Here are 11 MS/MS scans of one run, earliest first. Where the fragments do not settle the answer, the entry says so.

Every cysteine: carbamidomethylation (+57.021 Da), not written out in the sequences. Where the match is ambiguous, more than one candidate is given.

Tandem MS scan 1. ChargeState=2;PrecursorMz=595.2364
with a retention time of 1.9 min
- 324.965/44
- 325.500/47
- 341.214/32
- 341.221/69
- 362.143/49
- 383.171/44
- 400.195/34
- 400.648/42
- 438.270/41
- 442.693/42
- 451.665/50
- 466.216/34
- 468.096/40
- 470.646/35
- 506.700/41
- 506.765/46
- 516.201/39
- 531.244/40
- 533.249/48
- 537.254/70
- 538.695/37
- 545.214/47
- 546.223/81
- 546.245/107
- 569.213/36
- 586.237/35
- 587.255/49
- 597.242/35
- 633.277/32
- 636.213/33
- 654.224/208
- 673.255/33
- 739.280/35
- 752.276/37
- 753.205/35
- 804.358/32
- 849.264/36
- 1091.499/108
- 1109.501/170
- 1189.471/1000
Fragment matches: y3 = 341.221, b4-H3PO4 = 400.195, y4 = 438.270, prec-H3PO4^2 = 546.245, prec-H2O^2 = 586.237, y5-H2O = 587.255, b6-H3PO4 = 654.224, b7 = 849.264, prec = 1189.471
Peptide matches: {"S[Phospho]RSSSS[Phospho]PPPK": 0.30, "SRSS[Phospho]SS[Phospho]PPPK": 0.20, "SRS[Phospho]SSS[Phospho]PPPK": 0.15, "SRSSS[Phospho]S[Phospho]PPPK": 0.10}
The peaks do not settle the modification site.

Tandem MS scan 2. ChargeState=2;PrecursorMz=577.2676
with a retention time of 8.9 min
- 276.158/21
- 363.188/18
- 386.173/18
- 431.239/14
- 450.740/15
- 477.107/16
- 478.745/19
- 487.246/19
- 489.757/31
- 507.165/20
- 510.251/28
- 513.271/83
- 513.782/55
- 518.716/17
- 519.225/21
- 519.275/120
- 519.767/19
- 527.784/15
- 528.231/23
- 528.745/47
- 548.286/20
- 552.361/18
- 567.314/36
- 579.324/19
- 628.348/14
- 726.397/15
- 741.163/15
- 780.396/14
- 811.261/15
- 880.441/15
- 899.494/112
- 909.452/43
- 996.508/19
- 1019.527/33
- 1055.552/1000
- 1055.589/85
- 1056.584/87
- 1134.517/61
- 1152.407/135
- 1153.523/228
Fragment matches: y2 = 276.158, y3 = 363.188, b8-H3PO4 = 780.396, y8 = 899.494, b9-H3PO4 = 909.452, prec = 1153.523
Peptide matches: {"SS[Phospho]PVRPSSEK": 0.50, "S[Phospho]SPVRPSSEK": 0.40}
The peaks do not settle the modification site.

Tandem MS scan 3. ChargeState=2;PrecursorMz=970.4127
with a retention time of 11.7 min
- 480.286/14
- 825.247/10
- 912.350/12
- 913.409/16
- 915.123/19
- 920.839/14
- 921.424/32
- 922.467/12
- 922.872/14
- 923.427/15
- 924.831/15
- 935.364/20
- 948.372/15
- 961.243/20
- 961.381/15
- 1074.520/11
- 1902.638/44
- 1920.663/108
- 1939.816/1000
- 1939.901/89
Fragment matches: prec-H3PO4^2 = 921.424, y10 = 1074.520, prec = 1939.816
Peptide matches: {"RAPS[Phospho]SGDDQSSSSTQPPR": 0.25, "RAPSS[Phospho]GDDQSSSSTQPPR": 0.25}
The peaks do not settle the modification site.

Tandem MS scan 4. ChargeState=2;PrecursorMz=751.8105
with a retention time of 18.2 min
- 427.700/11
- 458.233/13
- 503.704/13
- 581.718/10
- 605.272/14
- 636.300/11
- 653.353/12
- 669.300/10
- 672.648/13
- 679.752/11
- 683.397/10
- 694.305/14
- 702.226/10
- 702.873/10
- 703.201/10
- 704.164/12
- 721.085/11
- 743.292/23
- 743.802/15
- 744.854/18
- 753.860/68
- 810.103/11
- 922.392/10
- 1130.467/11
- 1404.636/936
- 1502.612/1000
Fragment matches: y5 = 636.300, prec-NH3^2 = 743.292, b9-H3PO4 = 1130.467, prec = 1502.612
Peptide matches: {"S[Phospho]RWNQDTMEQK": 0.60}

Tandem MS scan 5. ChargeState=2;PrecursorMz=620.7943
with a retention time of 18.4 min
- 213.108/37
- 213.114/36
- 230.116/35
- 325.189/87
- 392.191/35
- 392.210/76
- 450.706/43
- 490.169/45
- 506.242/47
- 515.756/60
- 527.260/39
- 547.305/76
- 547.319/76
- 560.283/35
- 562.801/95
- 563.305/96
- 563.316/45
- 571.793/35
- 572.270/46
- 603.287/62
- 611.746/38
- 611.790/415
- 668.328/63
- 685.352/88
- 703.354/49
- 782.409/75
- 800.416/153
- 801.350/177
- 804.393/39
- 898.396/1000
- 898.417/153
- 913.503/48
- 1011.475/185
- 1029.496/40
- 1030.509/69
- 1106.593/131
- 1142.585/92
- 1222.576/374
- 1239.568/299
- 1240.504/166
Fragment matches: b2 = 230.116, b3-H2O = 325.189, y9^2 = 506.242, y5 = 547.305, prec-H2O^2 = 611.790, y7-H3PO4 = 703.354, y8-H3PO4 = 800.416, y7 = 801.350, y8 = 898.396, y9-H3PO4 = 913.503, y9 = 1011.475
Peptide matches: {"QTLPSS[Phospho]PTTTK": 0.65, "QTLPS[Phospho]SPTTTK": 0.25}
The peaks do not settle the modification site.

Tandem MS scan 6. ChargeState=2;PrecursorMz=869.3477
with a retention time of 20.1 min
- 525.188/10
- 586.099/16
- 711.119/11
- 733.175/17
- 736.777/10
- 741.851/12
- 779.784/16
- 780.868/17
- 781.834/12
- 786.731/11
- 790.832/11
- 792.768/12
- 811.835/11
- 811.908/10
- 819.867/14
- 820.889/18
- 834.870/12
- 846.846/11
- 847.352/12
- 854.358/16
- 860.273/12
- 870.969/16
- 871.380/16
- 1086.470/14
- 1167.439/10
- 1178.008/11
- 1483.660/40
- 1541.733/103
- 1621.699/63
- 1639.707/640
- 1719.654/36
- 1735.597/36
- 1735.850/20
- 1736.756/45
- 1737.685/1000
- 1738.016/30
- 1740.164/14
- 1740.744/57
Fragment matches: b5 = 525.188, b11-H3PO4 = 1167.439, y13 = 1483.660, prec = 1737.685
Peptide matches: {"S[Phospho]SGGREDLESS[Phospho]GLQR": 0.20, "S[Phospho]SGGREDLES[Phospho]SGLQR": 0.15, "SS[Phospho]GGREDLESS[Phospho]GLQR": 0.10, "SS[Phospho]GGREDLES[Phospho]SGLQR": 0.10}
The peaks do not settle the modification site.

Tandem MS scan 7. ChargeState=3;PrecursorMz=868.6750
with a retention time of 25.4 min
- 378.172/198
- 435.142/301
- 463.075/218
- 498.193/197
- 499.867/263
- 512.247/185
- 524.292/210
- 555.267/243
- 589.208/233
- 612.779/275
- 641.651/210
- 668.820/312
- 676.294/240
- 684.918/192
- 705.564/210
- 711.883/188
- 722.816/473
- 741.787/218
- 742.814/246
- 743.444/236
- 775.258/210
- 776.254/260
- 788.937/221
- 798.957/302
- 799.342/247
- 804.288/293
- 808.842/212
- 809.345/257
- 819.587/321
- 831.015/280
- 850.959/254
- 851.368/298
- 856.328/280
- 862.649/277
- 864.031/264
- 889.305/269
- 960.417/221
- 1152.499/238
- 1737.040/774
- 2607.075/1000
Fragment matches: b10^2 = 555.267, b11^2 = 612.779, b14-H2O^2 = 799.342
Peptide matches: {"QQHVISTEEGDMMETNS[Phospho]TDDEK": 0.25, "QQHVISTEEGDMMET[Phospho]NSTDDEK": 0.20, "QQHVISTEEGDMMETNST[Phospho]DDEK": 0.10}
The peaks do not settle the modification site.

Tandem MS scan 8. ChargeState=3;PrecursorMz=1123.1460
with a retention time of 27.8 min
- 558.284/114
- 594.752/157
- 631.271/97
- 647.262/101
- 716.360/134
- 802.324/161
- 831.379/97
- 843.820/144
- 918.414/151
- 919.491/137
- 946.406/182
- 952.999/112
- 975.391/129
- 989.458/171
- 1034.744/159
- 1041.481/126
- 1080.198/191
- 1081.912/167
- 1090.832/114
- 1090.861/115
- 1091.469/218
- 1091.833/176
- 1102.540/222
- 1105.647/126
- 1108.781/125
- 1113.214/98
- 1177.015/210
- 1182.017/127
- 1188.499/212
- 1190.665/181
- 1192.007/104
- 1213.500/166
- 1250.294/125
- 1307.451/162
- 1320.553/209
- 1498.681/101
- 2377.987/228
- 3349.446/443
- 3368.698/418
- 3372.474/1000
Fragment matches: y5 = 558.284, y7 = 716.360, y8 = 831.379, y9 = 918.414, b17^2 = 975.391, y10 = 989.458, y11 = 1102.540
Peptide matches: {"REESPMDVDQPS[Phospho]PSAQDTQSIASDGTPQGEK": 0.30, "REES[Phospho]PMDVDQPSPSAQDTQSIASDGTPQGEK": 0.15, "REESPMDVDQPSPS[Phospho]AQDTQSIASDGTPQGEK": 0.05}
The peaks do not settle the modification site.

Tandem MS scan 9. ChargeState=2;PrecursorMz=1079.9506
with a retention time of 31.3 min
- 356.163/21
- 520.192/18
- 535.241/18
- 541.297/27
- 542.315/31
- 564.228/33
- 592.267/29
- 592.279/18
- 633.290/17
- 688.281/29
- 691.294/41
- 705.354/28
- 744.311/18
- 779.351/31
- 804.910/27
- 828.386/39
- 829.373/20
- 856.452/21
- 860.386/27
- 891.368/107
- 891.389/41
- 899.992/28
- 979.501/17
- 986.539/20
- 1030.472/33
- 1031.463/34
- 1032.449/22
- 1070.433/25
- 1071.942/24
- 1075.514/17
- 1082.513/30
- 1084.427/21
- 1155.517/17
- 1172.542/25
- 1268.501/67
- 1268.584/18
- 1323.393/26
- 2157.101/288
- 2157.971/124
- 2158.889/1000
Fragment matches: y5 = 535.241, y6 = 592.267, y7 = 705.354, b7 = 744.311, b8 = 891.368, y10 = 1084.427, y12 = 1268.501
Peptide matches: {"VEEEEAGFPSS[Phospho]PDLGSEGSR": 0.90}

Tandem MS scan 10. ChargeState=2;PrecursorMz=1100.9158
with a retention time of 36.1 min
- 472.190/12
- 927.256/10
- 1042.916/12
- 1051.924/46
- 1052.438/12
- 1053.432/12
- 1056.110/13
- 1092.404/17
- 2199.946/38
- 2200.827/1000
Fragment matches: b4 = 472.190, prec-H3PO4^2 = 1051.924, prec-NH3^2 = 1092.404, prec = 2200.827
Peptide matches: {"MPQDGS[Phospho]DDEDEEWPTLEK": 0.30, "MPQDGSDDEDEEWPT[Phospho]LEK": 0.30}
The peaks do not settle the modification site.

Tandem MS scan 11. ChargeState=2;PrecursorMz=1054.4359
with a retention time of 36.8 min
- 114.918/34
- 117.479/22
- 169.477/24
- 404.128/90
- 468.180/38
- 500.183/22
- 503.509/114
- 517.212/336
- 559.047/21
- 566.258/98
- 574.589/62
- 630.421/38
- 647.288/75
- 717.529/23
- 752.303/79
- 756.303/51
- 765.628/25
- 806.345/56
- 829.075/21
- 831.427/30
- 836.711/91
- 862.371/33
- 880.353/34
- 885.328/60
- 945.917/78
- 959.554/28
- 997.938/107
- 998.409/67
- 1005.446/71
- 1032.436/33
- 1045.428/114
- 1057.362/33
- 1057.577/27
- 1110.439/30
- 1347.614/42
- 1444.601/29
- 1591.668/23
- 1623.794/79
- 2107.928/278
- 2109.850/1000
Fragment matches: b4 = 404.128, y4 = 468.180, b5 = 517.212, b8 = 880.353, y8 = 885.328, y17^2 = 945.917, y9 = 998.409, prec-H3PO4^2 = 1005.446, prec-H2O^2 = 1045.428, b10 = 1110.439, y13 = 1444.601, y14 = 1591.668
Peptide matches: {"CGEGLFSEETLNDTSGS[Phospho]PK": 0.80, "CGEGLFSEETLNDTS[Phospho]GSPK": 0.05}
The peaks do not settle the modification site.

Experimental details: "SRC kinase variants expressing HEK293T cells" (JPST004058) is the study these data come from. The sample analysed here came from Homo sapiens. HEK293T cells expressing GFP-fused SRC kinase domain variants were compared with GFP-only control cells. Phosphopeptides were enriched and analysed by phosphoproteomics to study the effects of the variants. Digestion of the proteins employed trypsin.